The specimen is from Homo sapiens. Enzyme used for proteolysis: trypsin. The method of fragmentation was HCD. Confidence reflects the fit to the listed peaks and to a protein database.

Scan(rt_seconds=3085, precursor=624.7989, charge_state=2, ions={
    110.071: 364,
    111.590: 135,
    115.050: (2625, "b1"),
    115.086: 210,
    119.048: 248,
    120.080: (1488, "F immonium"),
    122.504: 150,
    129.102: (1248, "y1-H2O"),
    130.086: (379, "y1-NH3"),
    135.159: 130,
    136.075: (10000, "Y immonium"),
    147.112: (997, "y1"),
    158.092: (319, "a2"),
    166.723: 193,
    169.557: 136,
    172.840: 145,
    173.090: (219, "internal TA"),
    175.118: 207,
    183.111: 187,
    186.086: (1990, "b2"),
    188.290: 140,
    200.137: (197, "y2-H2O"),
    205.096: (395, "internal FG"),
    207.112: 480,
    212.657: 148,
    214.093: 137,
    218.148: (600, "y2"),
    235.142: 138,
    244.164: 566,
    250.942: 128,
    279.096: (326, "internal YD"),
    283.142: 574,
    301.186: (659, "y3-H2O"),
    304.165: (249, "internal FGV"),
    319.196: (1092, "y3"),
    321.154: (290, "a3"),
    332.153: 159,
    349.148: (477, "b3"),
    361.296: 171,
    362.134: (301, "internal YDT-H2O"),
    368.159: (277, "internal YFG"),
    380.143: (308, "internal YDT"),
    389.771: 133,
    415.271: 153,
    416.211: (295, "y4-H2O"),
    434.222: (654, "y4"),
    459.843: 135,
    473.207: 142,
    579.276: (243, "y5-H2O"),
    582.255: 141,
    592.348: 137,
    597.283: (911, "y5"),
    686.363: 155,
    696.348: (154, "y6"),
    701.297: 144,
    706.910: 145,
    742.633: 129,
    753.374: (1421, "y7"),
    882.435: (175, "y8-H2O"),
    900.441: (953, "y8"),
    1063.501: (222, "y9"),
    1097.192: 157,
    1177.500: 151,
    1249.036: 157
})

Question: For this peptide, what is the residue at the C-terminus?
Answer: It is lysine (K).

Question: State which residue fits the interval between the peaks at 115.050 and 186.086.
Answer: The gap is 71.036, which matches alanine (A), residue mass 71.037.

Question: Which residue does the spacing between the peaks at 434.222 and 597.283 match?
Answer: The interval measures 163.061 and matches tyrosine (Y), residue mass 163.063.

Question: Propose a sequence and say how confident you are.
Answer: [+43.0058]-AAYFGVYDTAK
Chance of being right: 99%
Alternative assignments: none